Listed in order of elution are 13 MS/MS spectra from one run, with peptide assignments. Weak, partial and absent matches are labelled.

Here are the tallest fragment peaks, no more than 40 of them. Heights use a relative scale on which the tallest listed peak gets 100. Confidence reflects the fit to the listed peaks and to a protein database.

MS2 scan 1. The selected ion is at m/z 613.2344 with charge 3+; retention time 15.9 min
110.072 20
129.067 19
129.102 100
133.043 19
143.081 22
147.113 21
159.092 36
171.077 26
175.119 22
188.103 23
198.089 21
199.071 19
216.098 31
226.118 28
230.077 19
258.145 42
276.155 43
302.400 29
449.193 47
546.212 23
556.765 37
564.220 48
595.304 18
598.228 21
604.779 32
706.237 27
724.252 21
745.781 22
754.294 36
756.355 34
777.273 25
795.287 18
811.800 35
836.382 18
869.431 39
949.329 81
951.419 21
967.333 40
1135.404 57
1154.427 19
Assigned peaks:
175.12: y1
449.19: y3
564.22: y4
724.25: y5
795.29: y6
949.33: y8
1135.40: y9
754.29: y12++
811.80: y13++
216.10: b2
546.21: y4-H2O
706.24: y5-H2O
777.27: y6-H2O
745.78: y12-NH3++
198.09: b2-H2O
199.07: b2-NH3
188.10: a2
230.08: internal DN
133.04: imm(C(cam))
159.09: imm(W)
Best match: NTDEDKWGD(-18.01)AC(+57.02)DNC(+57.02)R
ID confidence: moderate, 70%
Other candidates: NTDEDKWGDAC(+57.02)D(-18.01)NC(+57.02)R, very weak, 10%; NTDED(-18.01)KWGDAC(+57.02)DNC(+57.02)R, very weak, 5%; other, very weak, 15%
From protein: Cartilage oligomeric matrix protein (COMP, P49747)
Residues: 338-352
Measured neutral mass: 1836.681 Da

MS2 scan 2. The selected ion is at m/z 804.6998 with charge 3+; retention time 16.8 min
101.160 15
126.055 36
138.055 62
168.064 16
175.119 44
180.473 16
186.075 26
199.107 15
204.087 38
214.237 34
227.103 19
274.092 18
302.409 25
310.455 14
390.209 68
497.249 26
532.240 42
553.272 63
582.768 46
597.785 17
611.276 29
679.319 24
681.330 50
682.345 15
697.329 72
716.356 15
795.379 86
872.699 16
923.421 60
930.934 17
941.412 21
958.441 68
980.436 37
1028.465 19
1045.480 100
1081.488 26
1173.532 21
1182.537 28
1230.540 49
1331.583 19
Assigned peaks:
175.12: y1
390.21: y3
553.27: y4
681.33: y5
795.38: y6
958.44: y7
1045.48: y8
1173.53: y9
1230.54: y10
1331.58: y11
497.25: b5
697.33: b7
923.42: b9
980.44: b10
1081.49: b11
1182.54: b12
941.41: y7-NH3
679.32: b7-H2O
532.24: b11-H2O++
582.77: b12-H2O++
611.28: b13-H2O++
199.11: internal PE-CO
227.10: internal PE
Best match: RPGGEP(+15.99)SPEGTTGQSYNQYSQR
ID confidence: weak, 50%
Other candidates: RP(+15.99)GGEPSPEGTTGQSYNQYSQR, very weak, 25%; other, very weak, 25%
Measured neutral mass: 2411.078 Da

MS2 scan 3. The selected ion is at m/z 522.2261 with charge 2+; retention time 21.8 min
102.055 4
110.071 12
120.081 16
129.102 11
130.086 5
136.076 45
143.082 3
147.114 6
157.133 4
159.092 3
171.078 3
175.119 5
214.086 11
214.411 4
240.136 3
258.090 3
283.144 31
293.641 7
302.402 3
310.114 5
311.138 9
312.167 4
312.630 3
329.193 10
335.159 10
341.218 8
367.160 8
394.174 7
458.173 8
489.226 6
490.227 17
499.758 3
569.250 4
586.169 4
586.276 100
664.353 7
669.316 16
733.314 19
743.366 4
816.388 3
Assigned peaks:
175.12: y1
329.19: y3
489.23: y4
586.28: y5
293.64: y5++
733.31: y6
367.16: y6++
311.14: b2
458.17: b3
312.17: y3-NH3
569.25: y5-NH3
669.32: y6-CH4SO
335.16: y6-CH4SO++
394.17: b3-CH4SO
283.14: a2
490.23: precursor-CH4SO++
258.09: internal PC(+57.02)
120.08: imm(F)
136.08: imm(Y)
Best match: YFM(+15.99)PC(+57.02)PGR
ID confidence: very strong, 99%
Other candidates: -
Explained intensity: 75%
From protein: Hemopexin (HPX, P02790)
Residues: 227-234
Measured neutral mass: 1042.438 Da
Order not fixed by the main ion series: Y1-F2, P6-G7

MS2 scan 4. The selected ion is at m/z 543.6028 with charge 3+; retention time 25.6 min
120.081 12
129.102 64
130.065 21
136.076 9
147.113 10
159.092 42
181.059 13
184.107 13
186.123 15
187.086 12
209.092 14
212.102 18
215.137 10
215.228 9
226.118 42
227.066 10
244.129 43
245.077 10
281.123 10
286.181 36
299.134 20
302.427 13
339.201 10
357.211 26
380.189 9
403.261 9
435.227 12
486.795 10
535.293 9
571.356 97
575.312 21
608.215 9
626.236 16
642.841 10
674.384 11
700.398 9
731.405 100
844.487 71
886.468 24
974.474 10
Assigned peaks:
147.11: y1
403.26: y3
571.36: y5
286.18: y5++
700.40: y6
245.08: b2
129.10: y1-H2O
435.23: y7-NH3++
227.07: b2-H2O
626.24: b6-H2O
281.12: internal PNS-H2O
299.13: internal PNS
159.09: imm(W)
Best match: EDTPNSVWEPAK(+57.02)AK
ID confidence: weak, 40%
Other candidates: other, weak, 60%
Measured neutral mass: 1627.787 Da

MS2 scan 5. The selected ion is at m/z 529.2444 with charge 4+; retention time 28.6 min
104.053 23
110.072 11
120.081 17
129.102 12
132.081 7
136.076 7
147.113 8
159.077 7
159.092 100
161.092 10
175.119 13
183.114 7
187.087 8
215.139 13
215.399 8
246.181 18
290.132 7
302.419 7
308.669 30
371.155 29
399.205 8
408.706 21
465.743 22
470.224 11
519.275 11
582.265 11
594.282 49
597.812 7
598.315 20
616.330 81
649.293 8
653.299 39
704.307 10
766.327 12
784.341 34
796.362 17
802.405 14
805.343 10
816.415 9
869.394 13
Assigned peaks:
175.12: y1
465.74: y8++
594.28: y10++
649.29: b5
796.36: b6
408.71: y7-NH3++
582.27: internal RDYF
104.05: imm(M)
110.07: imm(H)
120.08: imm(F)
136.08: imm(Y)
Best match: DVRDYFMPC(+57.02)PGRGH(+57.02)GHR
ID confidence: very weak, 20%
Other candidates: DVRDYFMPC(+57.02)PGRGHGH(+57.02)R, very weak, 20%; other, weak, 60%
Measured neutral mass: 2112.948 Da

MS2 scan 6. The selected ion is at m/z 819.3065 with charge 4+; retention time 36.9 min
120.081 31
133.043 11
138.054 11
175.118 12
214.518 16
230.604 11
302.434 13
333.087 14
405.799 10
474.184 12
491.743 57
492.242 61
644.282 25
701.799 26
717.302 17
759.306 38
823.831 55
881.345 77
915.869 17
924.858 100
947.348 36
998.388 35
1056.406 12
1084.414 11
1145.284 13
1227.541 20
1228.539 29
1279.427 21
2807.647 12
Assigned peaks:
175.12: y1
644.28: y10++
701.80: y11++
759.31: y12++
823.83: y13++
881.35: y14++
924.86: y15++
998.39: y16++
1084.41: y18++
717.30: b6
947.35: b8
474.18: b8++
1279.43: b11
333.09: internal C(+57.02)N(+0.98)G
120.08: imm(F)
133.04: imm(C(cam))
Best match: LRC(+57.02)N(+0.98)GDN(+0.98)DC(+57.02)GDFSDEDDC(+57.02)ESEPRPPC(+57.02)R
ID confidence: strong, 85%
Other candidates: other, very weak, 15%
Explained intensity: 65%
From protein: Complement component C9 (C9, P02748)
Residues: 117-143
Measured neutral mass: 3273.197 Da
Order not fixed by the main ion series: L1-D6, N7-D8, G10-D11, C18-C26

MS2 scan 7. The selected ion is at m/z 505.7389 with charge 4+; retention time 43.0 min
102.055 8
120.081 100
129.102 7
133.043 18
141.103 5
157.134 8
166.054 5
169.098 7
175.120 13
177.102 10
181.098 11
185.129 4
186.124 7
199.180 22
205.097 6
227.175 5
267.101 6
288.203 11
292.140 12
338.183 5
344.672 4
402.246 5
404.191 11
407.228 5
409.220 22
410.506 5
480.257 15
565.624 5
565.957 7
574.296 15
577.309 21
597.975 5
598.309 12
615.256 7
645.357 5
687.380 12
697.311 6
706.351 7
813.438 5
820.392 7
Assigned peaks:
175.12: y1
409.22: y3
480.26: y4
615.26: y10++
185.13: b2
697.31: b11++
157.13: a2
102.06: imm(E)
120.08: imm(F)
Best match: ALEKYK(+58.01)EENDDFASFR
ID confidence: very weak, 20%
Other candidates: ALEK(+58.01)YKEENDDFASFR, very weak, 20%; other, weak, 60%
Measured neutral mass: 2018.926 Da

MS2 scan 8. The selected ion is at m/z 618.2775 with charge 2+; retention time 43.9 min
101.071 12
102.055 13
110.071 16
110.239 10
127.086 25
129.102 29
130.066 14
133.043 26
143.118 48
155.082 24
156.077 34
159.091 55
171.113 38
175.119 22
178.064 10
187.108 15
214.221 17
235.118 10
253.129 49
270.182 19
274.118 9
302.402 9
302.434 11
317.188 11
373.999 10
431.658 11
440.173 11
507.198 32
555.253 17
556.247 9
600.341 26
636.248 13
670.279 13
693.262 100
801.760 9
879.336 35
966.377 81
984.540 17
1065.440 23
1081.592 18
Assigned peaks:
175.12: y1
507.20: y4
693.26: y6
879.34: y7
440.17: y7++
966.38: y8
1065.44: y9
171.11: b2
270.18: b3
431.66: y7-NH3++
143.12: a2
187.11: internal VS
274.12: internal SW
102.06: imm(E)
133.04: imm(C(cam))
159.09: imm(W)
Best match: GIVSWGEGC(+57.02)DR
ID confidence: very strong, 99%
Other candidates: -
Explained intensity: 57%
Measured neutral mass: 1234.540 Da
Order not fixed by the main ion series: G1-I2, G6-E7, G8-D10

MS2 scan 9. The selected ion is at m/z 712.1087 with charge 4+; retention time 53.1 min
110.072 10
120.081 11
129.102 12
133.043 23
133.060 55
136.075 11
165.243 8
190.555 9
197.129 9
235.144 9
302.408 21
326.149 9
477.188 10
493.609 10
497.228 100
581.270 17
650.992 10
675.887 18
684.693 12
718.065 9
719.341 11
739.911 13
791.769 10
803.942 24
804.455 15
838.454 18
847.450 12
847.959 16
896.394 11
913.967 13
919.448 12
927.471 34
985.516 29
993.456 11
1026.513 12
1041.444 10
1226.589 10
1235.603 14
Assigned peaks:
133.06: y1
675.89: b12++
739.91: b13++
493.61: b13+++
803.94: b14++
847.45: b15++
927.47: b16++
650.99: b17+++
1026.51: b18++
684.69: b18+++
838.45: b15-H2O++
1235.60: b22-NH3++
110.07: imm(H)
120.08: imm(F)
133.04: imm(C(cam))
847.96: b15++ isotope
Best match: KGHVLFRPTVSQQQSC(+57.02)PTC(+57.02)STSLLN
ID confidence: strong, 90%
Other candidates: -
Explained intensity: 45%
From protein: Inter-alpha-trypsin inhibitor heavy chain H1 (ITIH1, P19827)
Residues: 229-253
Measured neutral mass: 2844.406 Da
Order not fixed by the main ion series: K1-Q12, C19-L24

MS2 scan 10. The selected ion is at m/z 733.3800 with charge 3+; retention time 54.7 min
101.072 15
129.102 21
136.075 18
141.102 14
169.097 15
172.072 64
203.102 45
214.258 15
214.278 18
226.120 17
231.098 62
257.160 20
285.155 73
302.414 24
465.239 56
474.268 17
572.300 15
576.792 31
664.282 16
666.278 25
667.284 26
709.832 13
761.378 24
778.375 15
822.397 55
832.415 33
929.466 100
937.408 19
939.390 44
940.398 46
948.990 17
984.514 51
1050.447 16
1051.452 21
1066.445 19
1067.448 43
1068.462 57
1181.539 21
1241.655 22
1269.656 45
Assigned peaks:
474.27: y4
761.38: y7
832.42: y8
929.47: y9
465.24: y9++
948.99: y17++
984.51: y18++
231.10: b2
1269.66: b11
129.10: y1-H2O
576.79: b10-H2O++
203.10: a2
1241.66: a11
101.07: imm(Q)
Best match: TEATQWRPSLVPASAENVNK
ID confidence: strong, 90%
Other candidates: -
Explained intensity: 43%
From protein: Inter-alpha-trypsin inhibitor heavy chain H4 (ITIH4, Q14624)
Residues: 317-336
Measured neutral mass: 2197.118 Da
Order not fixed by the main ion series: T1-E2, T4-V11, S14-E16, N17-K20

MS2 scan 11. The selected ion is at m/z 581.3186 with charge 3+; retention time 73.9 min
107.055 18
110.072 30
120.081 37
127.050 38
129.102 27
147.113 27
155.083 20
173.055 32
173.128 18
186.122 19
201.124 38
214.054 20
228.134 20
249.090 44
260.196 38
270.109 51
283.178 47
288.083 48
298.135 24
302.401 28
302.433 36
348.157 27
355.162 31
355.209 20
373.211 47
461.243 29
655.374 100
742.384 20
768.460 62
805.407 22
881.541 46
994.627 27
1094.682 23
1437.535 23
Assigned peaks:
147.11: y1
373.21: y3
655.37: y5
768.46: y6
881.54: y7
994.63: y8
173.06: b2
288.08: b3
129.10: y1-H2O
348.16: internal TM(+15.99)V
461.24: internal ITM(+15.99)V
Best match: GDDITM(+15.99)VLILPK(+57.02)PEK
ID confidence: moderate, 75%
Other candidates: other, very weak, 25%
Measured neutral mass: 1740.934 Da

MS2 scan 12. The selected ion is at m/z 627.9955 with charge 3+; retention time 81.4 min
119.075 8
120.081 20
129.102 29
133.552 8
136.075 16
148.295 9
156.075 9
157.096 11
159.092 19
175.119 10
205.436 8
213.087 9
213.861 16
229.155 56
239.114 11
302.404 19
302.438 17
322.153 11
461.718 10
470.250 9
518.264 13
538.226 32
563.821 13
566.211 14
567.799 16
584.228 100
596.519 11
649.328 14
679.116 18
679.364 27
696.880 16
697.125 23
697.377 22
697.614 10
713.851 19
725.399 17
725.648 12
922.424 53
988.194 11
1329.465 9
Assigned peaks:
229.16: y2
461.72: b8++
518.26: b9++
567.80: b10++
649.33: b11++
713.85: b12++
136.08: imm(Y)
Best match: EGAIHREELVYELNPL
ID confidence: strong, 90%
Other candidates: -
Explained intensity: 19%
Measured neutral mass: 1880.965 Da
Order not fixed by the main ion series: E1-E8, L13-N14, P15-L16

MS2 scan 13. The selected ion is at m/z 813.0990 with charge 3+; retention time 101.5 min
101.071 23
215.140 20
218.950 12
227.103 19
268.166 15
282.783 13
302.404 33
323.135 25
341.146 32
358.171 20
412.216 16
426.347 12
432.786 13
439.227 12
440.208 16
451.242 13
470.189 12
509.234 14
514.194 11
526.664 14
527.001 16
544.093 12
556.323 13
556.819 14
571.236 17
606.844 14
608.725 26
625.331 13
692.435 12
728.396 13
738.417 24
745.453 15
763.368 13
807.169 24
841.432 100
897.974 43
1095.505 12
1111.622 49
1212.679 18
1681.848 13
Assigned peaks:
451.24: y6++
1111.62: y8
556.32: y8++
1212.68: y9
606.84: y9++
728.40: y12++
1681.85: y14
841.43: y14++
897.97: y15++
358.17: b3
341.15: b3-NH3
439.23: b4-H2O
440.21: b4-NH3
625.33: b6-H2O
738.42: b7-H2O
101.07: a1
227.10: internal PE
470.19: internal PEGGE
571.24: internal PEGGET
Best match: QTQVSVLPEGGETPLFK(+57.02)QFFK
ID confidence: very weak, 35%
Other candidates: other, moderate, 65%
Measured neutral mass: 2436.275 Da

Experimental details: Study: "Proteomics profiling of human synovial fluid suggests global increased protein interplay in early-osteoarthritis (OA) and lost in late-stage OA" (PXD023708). Sample origin: Homo sapiens. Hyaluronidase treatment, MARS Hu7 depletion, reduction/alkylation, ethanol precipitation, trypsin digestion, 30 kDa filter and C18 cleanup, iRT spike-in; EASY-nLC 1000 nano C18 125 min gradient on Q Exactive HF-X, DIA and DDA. Experimental condition: material: synovial fluid; clinical group: knee osteoarthritis. Digestion protease: trypsin. Acquisition details: instrument Q Exactive HF-X, fragmentation HCD.